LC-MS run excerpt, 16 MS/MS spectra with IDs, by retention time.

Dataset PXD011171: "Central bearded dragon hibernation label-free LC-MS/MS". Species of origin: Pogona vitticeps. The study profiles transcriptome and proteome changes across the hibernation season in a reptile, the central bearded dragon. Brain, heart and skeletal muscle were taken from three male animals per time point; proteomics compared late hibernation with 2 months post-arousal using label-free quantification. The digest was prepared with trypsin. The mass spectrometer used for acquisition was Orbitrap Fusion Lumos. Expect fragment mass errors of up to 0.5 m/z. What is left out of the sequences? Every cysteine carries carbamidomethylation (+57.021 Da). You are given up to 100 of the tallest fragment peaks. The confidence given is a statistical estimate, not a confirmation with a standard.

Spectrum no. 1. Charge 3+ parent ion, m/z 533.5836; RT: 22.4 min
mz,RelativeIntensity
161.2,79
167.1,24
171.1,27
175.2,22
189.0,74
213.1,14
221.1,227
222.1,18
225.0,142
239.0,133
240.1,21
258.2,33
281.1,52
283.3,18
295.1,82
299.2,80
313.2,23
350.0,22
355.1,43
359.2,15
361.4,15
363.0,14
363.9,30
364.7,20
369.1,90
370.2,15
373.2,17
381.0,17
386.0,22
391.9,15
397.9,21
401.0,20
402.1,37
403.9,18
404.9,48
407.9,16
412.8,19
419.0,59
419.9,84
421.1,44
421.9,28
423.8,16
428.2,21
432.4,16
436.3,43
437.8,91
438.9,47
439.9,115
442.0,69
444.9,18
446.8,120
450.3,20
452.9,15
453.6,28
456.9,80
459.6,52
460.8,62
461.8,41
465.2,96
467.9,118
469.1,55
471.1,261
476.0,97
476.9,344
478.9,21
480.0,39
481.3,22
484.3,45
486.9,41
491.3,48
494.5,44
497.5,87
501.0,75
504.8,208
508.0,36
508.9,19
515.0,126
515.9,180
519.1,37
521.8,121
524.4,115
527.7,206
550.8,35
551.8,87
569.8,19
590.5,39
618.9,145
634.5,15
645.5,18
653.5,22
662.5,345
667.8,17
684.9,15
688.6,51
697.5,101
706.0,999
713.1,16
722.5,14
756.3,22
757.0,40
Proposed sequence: STSSGNKESSSSRER, firm, 99%
Theoretical neutral mass: 1597.7292 Da
Precursor mass error: -0.1 ppm
Bond coverage: 6 of 14
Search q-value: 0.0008
Protein: Cytospin-A (SPECC1L, A0A6J0U2F2)
Taxon: Pogona vitticeps
Stretches of unproven order: G5-S9, S10-E14
Explained peaks:
  175.2 y1
  618.9 y11++
  662.5 y12++
  706.0 y13++
  471.1 y13+++
  504.8 y14+++
  189.0 b2
  439.9 b9++
  524.4 y9-H2O++
  527.7 prec-H2O+++

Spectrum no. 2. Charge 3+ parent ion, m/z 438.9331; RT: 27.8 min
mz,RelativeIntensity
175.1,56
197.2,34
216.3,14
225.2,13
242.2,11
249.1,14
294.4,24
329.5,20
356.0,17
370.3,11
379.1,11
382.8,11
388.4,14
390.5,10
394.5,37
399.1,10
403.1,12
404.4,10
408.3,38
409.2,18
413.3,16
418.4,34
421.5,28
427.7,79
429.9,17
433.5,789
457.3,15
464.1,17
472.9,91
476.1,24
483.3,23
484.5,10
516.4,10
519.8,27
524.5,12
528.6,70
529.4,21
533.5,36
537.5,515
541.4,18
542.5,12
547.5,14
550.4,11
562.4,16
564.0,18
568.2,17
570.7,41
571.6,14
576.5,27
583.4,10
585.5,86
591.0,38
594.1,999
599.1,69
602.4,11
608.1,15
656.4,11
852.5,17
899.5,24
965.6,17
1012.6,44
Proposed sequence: KLKAIVAGSTGNR, good, 85%
Theoretical neutral mass: 1313.7779 Da
Precursor mass error: -0.4 ppm
Bond coverage: 4 of 12
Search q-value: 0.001
Protein: Cadherin-23 (CDH23, A0ABM5G112)
Taxon: Pogona vitticeps
Stretches of unproven order: A4-N12
Explained peaks:
  175.1 y1
  472.9 y10++
  537.5 y11++
  594.1 y12++

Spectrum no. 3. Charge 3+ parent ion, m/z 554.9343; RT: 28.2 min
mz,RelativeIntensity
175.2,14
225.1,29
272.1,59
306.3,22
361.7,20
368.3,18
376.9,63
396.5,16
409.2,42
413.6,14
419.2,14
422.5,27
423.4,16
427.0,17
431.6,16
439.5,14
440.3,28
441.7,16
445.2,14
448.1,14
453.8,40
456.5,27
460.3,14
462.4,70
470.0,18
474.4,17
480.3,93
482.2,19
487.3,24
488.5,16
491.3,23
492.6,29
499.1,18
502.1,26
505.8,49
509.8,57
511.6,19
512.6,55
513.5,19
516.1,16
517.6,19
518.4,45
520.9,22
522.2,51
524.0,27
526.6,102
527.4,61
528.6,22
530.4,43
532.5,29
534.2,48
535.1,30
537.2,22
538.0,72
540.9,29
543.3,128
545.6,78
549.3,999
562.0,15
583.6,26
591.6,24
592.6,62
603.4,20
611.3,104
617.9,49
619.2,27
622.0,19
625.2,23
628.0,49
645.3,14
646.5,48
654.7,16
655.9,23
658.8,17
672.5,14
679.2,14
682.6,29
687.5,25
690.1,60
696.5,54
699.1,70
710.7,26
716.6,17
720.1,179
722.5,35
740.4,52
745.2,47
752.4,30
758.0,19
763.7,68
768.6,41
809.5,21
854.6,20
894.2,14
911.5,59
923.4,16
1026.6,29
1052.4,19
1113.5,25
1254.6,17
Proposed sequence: KRHQSDGNEMAHPR, firm, 99%
Theoretical neutral mass: 1661.7805 Da
Precursor mass error: +0.4 ppm
Bond coverage: 9 of 13
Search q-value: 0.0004
Protein: Signal-induced proliferation-associated 1-like protein 1 (SIPA1L1, A0A6J0TD81)
Taxon: Pogona vitticeps
Stretches of unproven order: K1-Q4, P13-R14
Explained peaks:
  272.1 y2
  409.2 y3
  480.3 y4
  611.3 y5
  740.4 y6
  911.5 y8
  1026.6 y9
  1113.5 y10
  752.4 b6
  809.5 b7
  526.6 b9++
  628.0 b11++
  696.5 b12++
  549.3 prec-H2O+++

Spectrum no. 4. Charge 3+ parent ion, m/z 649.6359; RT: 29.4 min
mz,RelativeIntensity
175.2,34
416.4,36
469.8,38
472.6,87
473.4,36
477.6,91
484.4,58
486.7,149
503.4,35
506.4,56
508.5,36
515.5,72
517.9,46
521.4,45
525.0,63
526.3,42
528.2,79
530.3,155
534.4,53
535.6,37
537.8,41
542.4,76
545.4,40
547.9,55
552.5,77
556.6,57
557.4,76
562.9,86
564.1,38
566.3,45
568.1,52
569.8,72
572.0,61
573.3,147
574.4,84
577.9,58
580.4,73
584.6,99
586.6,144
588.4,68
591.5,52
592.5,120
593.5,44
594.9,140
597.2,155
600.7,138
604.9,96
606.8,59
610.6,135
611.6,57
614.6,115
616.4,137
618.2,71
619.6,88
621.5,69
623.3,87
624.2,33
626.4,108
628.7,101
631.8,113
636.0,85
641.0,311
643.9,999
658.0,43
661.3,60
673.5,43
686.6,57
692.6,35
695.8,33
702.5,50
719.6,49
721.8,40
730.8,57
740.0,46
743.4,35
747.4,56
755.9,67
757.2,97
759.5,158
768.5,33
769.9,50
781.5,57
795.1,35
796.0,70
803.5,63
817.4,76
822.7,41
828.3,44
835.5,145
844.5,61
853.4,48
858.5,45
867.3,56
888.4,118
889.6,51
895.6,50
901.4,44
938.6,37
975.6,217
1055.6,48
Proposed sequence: STRGGSDSSHSEGQSALQR, firm, 99%
Theoretical neutral mass: 1945.8838 Da
Precursor mass error: +1.1 ppm
Bond coverage: 9 of 18
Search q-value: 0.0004
Protein: Nesprin-1 isoform X1 (SYNE1, A0ABM5G0X3)
Taxon: Pogona vitticeps
Stretches of unproven order: S1-D7, Q14-A16, L17-Q18
Explained peaks:
  175.2 y1
  416.4 y3
  702.5 y6
  759.5 y7
  888.4 y8
  975.6 y9
  600.7 y11++
  661.3 b7
  835.5 b9
  486.7 b10++
  530.3 b11++
  594.9 b12++
  623.3 b13++

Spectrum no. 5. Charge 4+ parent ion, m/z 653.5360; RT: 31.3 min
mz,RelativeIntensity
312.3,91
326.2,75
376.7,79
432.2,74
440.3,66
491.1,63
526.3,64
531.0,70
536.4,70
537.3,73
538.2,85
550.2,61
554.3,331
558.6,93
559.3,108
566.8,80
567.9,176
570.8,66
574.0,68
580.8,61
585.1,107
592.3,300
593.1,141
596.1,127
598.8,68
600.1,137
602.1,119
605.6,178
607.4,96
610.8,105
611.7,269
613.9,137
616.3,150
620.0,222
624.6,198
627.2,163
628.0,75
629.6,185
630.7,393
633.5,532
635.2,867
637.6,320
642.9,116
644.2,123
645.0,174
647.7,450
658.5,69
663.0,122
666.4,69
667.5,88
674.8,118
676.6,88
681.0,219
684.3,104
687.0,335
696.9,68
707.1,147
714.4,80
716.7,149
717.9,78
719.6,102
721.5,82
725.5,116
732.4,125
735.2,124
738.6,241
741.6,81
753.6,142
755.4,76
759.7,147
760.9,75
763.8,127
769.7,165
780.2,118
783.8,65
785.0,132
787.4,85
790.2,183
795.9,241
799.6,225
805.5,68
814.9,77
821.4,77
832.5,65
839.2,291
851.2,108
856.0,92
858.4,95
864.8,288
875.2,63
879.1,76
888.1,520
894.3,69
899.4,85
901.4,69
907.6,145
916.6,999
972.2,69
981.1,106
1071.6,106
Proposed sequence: SSHQNPEGPSDDEDRDVQDEKAR, firm, 99%
Theoretical neutral mass: 2610.1178 Da
Precursor mass error: -1.1 ppm
Bond coverage: 8 of 22
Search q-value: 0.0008
Protein: ABC-type organic anion transporter ABCA8-like isoform X1 (LOC110077805, A0ABM5FNA7)
Taxon: Pogona vitticeps
Stretches of unproven order: S1-Q4, P9-S10, E13-R23
Explained peaks:
  681.0 y11++
  738.6 y12++
  795.9 y13++
  888.1 y15++
  592.3 y15+++
  916.6 y16++
  981.1 y17++
  687.0 y18+++
  440.3 b4
  554.3 b5
  326.2 b6++
  780.2 b7

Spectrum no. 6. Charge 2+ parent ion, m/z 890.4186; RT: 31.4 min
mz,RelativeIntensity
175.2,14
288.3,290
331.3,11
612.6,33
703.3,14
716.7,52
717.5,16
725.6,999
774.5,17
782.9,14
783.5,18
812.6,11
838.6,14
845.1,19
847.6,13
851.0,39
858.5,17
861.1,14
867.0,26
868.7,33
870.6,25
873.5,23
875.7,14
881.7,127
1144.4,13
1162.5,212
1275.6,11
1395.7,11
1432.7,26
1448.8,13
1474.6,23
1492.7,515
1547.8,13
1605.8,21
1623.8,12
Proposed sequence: SKDPECTSSTRAGDLR, good, 90%
Theoretical neutral mass: 1778.8217 Da
Precursor mass error: +0.5 ppm
Bond coverage: 4 of 15
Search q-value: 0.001
Protein: Neurogranin (NRGN, A0A6J0V4Q9)
Taxon: Pogona vitticeps
Stretches of unproven order: S1-D3, P4-E5, C6-D14
Explained peaks:
  175.2 y1
  288.3 y2
  612.6 y11++
  725.6 y13++
  331.3 b3
  1492.7 b14
  1605.8 b15
  1432.7 y13-NH3
  1474.6 b14-H2O
  881.7 prec-H2O++

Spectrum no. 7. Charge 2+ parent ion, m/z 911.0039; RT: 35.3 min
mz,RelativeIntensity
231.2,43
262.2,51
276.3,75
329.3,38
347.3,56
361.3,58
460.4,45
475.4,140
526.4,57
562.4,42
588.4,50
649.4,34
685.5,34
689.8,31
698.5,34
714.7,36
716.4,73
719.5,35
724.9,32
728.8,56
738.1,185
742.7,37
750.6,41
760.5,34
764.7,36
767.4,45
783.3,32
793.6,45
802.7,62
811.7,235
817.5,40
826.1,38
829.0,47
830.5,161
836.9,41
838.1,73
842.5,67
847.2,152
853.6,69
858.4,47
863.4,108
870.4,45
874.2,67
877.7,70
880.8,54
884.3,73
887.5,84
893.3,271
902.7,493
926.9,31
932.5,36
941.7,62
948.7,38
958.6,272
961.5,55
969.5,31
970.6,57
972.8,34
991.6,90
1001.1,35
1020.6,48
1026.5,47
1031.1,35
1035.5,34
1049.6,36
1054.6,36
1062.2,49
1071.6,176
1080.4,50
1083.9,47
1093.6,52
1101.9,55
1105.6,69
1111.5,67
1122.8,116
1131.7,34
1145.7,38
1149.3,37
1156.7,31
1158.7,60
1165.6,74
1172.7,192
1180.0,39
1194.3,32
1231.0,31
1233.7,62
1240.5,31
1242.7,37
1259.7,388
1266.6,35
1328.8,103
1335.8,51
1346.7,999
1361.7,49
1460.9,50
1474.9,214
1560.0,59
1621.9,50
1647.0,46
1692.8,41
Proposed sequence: KAFKSSTIQNQQVVSR, firm, 99%
Theoretical neutral mass: 1819.9904 Da
Precursor mass error: +1.5 ppm
Bond coverage: 15 of 15
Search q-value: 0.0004
Protein: Wiskott-Aldrich syndrome protein family member (LOC110074267, A0ABM5EVC0)
Taxon: Pogona vitticeps
Stretches of unproven order: none
Explained peaks:
  262.2 y2
  361.3 y3
  460.4 y4
  588.4 y5
  716.4 y6
  830.5 y7
  958.6 y8
  1071.6 y9
  1172.7 y10
  1259.7 y11
  1346.7 y12
  1474.9 y13
  738.1 y13++
  1621.9 y14
  811.7 y14++
  1692.8 y15
  847.2 y15++
  347.3 b3
  475.4 b4
  562.4 b5
  649.4 b6
  863.4 b8
  991.6 b9
  1105.6 b10
  1233.7 b11
  1361.7 b12
  1460.9 b13
  1560.0 b14
  1647.0 b15
  698.5 y6-H2O
  1054.6 y9-NH3
  1242.7 y11-NH3
  1328.8 y12-H2O
  329.3 b3-H2O

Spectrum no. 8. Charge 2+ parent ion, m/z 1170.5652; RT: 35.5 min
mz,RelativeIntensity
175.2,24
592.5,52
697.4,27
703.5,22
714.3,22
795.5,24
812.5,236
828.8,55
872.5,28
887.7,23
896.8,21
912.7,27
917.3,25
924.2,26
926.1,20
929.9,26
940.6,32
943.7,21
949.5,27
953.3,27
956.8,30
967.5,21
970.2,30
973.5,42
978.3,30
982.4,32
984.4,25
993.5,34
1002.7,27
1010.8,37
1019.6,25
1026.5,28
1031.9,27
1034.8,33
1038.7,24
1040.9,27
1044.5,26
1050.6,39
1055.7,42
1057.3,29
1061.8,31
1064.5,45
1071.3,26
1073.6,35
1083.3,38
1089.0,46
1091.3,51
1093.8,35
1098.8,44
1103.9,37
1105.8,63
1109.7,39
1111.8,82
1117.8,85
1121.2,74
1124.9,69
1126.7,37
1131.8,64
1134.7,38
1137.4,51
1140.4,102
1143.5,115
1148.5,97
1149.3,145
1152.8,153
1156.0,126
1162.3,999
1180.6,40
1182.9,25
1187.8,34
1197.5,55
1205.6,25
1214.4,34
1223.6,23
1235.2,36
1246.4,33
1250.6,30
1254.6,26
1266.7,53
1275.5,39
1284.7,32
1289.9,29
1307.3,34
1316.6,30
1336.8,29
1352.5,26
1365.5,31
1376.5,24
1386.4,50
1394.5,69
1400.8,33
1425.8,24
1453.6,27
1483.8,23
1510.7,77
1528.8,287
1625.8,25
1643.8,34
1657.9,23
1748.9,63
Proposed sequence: NRNIQADQKESSFTETNTTR, good, 90%
Theoretical neutral mass: 2339.1102 Da
Precursor mass error: +2.4 ppm
Bond coverage: 7 of 19
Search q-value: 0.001
Protein: G-protein coupled receptor-associated protein LMBRD2 (LMBRD2, A0A6J0TWC1)
Taxon: Pogona vitticeps
Stretches of unproven order: N1-A6, K9-E10, S12-E15, T16-T19
Explained peaks:
  175.2 y1
  592.5 y5
  1143.5 y10
  1400.8 y12
  1528.8 y13
  1643.8 y14
  697.4 b6
  812.5 b7
  940.6 b8
  1284.7 b11
  1748.9 b15
  1254.6 y11-H2O
  1510.7 y13-H2O
  1625.8 y14-H2O
  795.5 b7-NH3
  1050.6 b9-H2O
  1180.6 b10-NH3
  1266.7 b11-H2O

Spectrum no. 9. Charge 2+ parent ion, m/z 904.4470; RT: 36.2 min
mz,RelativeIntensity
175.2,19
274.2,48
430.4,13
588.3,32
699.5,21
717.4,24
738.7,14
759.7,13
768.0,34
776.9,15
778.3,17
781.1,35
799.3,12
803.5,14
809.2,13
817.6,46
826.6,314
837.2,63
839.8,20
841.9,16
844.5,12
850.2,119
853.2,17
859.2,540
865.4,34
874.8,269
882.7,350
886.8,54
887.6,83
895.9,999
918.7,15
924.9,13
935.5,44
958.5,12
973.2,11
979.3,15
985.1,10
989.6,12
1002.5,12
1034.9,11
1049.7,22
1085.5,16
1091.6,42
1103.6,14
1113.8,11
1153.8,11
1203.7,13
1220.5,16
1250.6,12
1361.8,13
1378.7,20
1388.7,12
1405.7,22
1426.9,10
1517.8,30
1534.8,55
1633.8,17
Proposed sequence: ICRQFTEREQGEVR, firm, 99%
Theoretical neutral mass: 1806.8795 Da
Precursor mass error: -0.0 ppm
Bond coverage: 5 of 13
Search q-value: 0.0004
Protein: Ubiquitin carboxyl-terminal hydrolase (UCHL1, A0A6J0T016)
Taxon: Pogona vitticeps
Stretches of unproven order: I1-E7, Q10-G11, E12-V13
Explained peaks:
  588.3 y5
  717.4 y6
  935.5 b7
  1091.6 b8
  1405.7 b11
  1633.8 b13
  817.6 b13++
  699.5 y6-H2O
  895.9 prec-H2O++

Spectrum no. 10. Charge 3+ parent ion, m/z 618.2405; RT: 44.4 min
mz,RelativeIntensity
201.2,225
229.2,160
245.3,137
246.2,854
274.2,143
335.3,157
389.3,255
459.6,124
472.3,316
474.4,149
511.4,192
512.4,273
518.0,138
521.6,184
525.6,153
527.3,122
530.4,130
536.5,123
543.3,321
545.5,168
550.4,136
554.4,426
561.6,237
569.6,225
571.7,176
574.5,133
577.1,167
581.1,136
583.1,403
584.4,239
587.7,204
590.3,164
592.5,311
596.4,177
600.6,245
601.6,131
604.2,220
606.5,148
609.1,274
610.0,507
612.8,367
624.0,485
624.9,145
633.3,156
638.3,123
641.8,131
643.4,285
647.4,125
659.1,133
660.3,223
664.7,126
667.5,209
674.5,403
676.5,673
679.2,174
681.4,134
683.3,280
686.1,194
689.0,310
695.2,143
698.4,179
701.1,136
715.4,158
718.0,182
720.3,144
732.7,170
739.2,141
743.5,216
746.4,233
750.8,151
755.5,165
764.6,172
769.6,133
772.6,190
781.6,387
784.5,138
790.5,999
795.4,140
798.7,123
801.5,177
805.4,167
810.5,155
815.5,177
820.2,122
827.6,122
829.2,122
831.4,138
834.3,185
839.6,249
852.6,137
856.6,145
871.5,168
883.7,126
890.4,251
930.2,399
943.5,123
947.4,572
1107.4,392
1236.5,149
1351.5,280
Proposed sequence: CIDIDECGTDMAHCR, firm, 99%
Theoretical neutral mass: 1851.7008 Da
Precursor mass error: -0.6 ppm
Bond coverage: 11 of 14
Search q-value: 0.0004
Protein: protein disulfide-isomerase (CRELD1, A0A6J0TS20)
Taxon: Pogona vitticeps
Stretches of unproven order: C1-I2, T9-D10, C14-R15
Explained peaks:
  335.3 y2
  472.3 y3
  543.3 y4
  674.5 y5
  890.4 y7
  947.4 y8
  474.4 y8++
  1107.4 y9
  554.4 y9++
  1236.5 y10
  1351.5 y11
  676.5 y11++
  732.7 y12++
  790.5 y13++
  274.2 b2
  389.3 b3
  746.4 b6
  590.3 b10++
  246.2 a2

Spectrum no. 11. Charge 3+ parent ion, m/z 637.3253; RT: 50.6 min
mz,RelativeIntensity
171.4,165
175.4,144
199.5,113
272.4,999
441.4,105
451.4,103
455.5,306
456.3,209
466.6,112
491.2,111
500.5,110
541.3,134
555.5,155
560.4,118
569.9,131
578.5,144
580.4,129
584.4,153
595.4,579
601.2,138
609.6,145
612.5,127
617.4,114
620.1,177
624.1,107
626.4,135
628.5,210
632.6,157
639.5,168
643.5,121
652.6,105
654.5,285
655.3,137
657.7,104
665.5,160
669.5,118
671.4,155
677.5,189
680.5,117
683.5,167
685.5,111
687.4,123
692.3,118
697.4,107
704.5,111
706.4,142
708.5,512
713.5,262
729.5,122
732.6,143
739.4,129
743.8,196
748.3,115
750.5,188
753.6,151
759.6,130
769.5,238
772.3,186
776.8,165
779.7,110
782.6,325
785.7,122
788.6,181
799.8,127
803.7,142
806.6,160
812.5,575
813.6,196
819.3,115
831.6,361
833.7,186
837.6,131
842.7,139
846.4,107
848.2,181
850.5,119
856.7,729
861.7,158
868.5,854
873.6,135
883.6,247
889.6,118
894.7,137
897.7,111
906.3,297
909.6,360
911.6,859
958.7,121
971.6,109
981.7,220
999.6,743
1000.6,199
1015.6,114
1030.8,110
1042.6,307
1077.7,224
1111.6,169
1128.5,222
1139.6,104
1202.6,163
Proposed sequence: VVTRVVQEMCIEQYR, firm, 99%
Theoretical neutral mass: 1908.9550 Da
Precursor mass error: -0.5 ppm
Bond coverage: 9 of 14
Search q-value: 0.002
Protein: LOW QUALITY PROTEIN: uncharacterized protein (LOC110075192, A0ABM5EQ32)
Taxon: Pogona vitticeps
Stretches of unproven order: T3-V5, E12-R15
Explained peaks:
  595.4 y4
  708.5 y5
  868.5 y6
  999.6 y7
  500.5 y7++
  1128.5 y8
  856.7 y13++
  906.3 y14++
  555.5 b5
  654.5 b6
  782.6 b7
  911.6 b8
  1042.6 b9
  1202.6 b10
  850.5 y6-H2O
  272.4 a3
  626.4 a6
  655.3 b6 isotope
  1000.6 y7 isotope

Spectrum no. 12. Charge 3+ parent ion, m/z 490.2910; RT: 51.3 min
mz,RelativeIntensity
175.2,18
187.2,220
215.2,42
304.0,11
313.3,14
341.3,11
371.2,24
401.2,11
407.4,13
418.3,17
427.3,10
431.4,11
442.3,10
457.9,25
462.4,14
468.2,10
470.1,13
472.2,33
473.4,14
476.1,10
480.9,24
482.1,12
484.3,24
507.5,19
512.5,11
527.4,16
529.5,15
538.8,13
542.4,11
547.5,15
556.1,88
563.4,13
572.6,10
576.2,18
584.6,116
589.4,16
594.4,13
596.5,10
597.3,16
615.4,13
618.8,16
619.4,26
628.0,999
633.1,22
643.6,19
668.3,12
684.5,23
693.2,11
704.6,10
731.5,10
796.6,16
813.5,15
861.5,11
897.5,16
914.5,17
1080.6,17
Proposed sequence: TISGPVTGLVAAARR, firm, 99%
Theoretical neutral mass: 1467.8522 Da
Precursor mass error: -0.7 ppm
Bond coverage: 5 of 14
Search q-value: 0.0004
Protein: Caskin-1 isoform X1 (CASKIN1, A0ABM5EZ74)
Taxon: Pogona vitticeps
Stretches of unproven order: P5-V6, T7-R15
Explained peaks:
  457.9 y9++
  556.1 y11++
  371.2 y11+++
  584.6 y12++
  628.0 y13++
  684.5 y14++
  215.2 b2
  187.2 a2
  484.3 prec-H2O+++

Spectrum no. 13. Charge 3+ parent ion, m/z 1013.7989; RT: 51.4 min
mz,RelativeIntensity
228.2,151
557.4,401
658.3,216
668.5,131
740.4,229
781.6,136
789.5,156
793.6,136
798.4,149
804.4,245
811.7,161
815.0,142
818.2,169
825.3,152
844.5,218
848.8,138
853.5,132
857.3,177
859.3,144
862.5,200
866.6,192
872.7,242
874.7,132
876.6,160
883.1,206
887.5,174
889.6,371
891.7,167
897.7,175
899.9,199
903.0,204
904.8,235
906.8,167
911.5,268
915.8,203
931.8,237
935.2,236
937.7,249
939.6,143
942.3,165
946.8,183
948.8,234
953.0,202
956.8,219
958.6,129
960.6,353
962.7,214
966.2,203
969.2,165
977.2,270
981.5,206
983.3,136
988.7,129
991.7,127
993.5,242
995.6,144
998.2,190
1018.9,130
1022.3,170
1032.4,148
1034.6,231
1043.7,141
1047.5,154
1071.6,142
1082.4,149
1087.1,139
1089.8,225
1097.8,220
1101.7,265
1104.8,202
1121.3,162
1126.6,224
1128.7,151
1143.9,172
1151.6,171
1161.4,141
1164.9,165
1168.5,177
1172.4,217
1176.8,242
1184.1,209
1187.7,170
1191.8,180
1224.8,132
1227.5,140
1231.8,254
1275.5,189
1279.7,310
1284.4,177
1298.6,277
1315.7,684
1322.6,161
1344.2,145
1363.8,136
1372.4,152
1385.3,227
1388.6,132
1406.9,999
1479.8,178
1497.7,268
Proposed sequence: VQPPSPHLCNMDSSSSPEEAGFQPIEAK, good, 90%
Theoretical neutral mass: 3038.3750 Da
Precursor mass error: -0.0 ppm
Bond coverage: 8 of 27
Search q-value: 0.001
Protein: Ankyrin-2 isoform X1 (ANK2, A0ABM5GJJ7)
Taxon: Pogona vitticeps
Stretches of unproven order: V1-Q2, P3-S16, F22-Q23, P24-K28
Explained peaks:
  557.4 y5
  889.6 y8
  960.6 y9
  1089.8 y10
  1315.7 y12
  1406.9 y26++
  228.2 b2
  911.5 b17++
  1104.8 b21++
  1071.6 y10-H2O

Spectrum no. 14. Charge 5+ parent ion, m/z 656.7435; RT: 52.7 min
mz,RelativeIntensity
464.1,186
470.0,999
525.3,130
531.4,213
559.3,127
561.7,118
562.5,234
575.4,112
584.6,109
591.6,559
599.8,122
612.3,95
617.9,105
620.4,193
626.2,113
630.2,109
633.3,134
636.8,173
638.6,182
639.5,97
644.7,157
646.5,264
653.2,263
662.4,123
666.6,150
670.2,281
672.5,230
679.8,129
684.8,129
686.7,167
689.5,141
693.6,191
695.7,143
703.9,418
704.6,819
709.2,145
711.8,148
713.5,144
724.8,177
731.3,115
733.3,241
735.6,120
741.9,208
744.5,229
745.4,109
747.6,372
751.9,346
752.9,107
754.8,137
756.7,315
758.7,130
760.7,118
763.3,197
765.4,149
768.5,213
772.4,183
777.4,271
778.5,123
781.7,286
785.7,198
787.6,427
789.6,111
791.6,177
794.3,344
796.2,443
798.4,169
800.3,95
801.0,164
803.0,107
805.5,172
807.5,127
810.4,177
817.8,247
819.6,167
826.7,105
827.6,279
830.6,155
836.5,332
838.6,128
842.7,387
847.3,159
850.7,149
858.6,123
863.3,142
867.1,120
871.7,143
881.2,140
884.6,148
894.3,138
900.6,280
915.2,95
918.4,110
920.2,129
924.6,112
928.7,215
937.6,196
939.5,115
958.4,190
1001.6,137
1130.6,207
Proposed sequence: SRDSILDITEKDAGSTPSPQGSITIPRPQGR, firm, 99%
Theoretical neutral mass: 3278.6855 Da
Precursor mass error: -1.3 ppm
Bond coverage: 11 of 30
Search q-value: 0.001
Protein: DENN domain-containing protein 1A isoform X1 (DENND1A, A0A6J0TS66)
Taxon: Pogona vitticeps
Stretches of unproven order: S1-I5, K11-T16, P19-Q20, G21-I23, T24-R31
Explained peaks:
  924.6 y8
  591.6 y11++
  747.6 y14++
  796.2 y15++
  794.3 y23+++
  559.3 b5
  672.5 b6
  787.6 b7
  900.6 b8
  1001.6 b9
  1130.6 b10
  894.3 b17++
  937.6 b18++
  836.5 b16-H2O++

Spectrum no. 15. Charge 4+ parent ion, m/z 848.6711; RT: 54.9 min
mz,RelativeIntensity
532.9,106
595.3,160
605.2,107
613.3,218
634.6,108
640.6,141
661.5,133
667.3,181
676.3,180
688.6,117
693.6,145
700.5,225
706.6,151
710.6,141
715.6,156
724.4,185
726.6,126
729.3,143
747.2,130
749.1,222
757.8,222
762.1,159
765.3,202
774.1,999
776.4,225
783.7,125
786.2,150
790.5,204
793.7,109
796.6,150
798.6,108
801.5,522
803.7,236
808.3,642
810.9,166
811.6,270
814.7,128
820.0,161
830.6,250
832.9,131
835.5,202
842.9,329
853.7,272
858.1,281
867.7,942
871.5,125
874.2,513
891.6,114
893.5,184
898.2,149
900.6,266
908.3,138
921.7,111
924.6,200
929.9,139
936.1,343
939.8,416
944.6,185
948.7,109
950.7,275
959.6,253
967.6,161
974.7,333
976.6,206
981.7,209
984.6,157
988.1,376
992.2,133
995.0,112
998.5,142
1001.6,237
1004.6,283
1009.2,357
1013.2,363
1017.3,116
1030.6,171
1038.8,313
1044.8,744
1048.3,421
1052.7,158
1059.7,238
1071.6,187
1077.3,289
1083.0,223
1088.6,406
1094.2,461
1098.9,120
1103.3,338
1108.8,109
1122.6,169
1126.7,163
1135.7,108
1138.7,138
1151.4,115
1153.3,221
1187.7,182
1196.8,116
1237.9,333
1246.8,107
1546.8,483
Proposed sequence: YPGLQRPLTNSASEMSLPTEDQWETSRGIK, good, 90%
Theoretical neutral mass: 3390.6514 Da
Precursor mass error: +1.1 ppm
Bond coverage: 10 of 29
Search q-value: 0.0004
Protein: Protein bassoon isoform X1 (BSN, A0ABM5FKL8)
Taxon: Pogona vitticeps
Stretches of unproven order: Y1-L4, Q5-N10, A12-S13, S16-L17, P18-Q22, T25-K30
Explained peaks:
  661.5 y6
  790.5 y7
  976.6 y8
  1546.8 y13
  774.1 y13++
  874.2 y15++
  939.8 y16++
  1083.0 y19++
  1126.7 y20++
  988.1 y26+++
  693.6 b13++
  1122.6 b10-H2O
  1044.8 y28+++ or b28+++

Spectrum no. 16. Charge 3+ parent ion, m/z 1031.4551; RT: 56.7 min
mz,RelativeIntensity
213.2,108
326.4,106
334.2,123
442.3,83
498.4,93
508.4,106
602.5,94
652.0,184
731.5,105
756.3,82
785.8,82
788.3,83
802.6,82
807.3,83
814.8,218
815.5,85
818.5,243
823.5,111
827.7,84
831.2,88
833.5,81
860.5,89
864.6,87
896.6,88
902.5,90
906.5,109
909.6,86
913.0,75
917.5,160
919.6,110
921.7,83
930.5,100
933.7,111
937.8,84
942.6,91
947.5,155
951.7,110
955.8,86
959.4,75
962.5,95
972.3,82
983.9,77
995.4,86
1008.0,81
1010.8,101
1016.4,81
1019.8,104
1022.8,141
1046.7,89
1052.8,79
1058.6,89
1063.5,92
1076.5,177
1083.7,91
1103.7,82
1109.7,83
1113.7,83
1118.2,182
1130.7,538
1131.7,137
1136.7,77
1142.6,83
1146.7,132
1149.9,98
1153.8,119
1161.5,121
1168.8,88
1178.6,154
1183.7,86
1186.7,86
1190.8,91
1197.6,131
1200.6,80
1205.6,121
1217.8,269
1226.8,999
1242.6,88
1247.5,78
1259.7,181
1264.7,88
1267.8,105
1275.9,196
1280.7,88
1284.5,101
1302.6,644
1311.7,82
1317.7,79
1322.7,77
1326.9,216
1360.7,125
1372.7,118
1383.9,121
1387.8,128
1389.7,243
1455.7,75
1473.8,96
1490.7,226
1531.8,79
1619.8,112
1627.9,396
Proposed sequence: ISSESFSSLGSDYLETSPEEESECPVAR, firm, 99%
Theoretical neutral mass: 3091.3452 Da
Precursor mass error: -0.6 ppm
Bond coverage: 13 of 27
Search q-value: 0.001
Protein: guanylate cyclase (GUCY1A2, A0ABM5FWG8)
Taxon: Pogona vitticeps
Stretches of unproven order: I1-D12, P25-R28
Explained peaks:
  442.3 y4
  602.5 y5
  731.5 y6
  818.5 y7
  947.5 y8
  1076.5 y9
  1205.6 y10
  1302.6 y11
  652.0 y11++
  1389.7 y12
  1490.7 y13
  1619.8 y14
  1197.6 b12
  1360.7 b13
  1473.8 b14
  930.5 y8-NH3
  1455.7 b14-H2O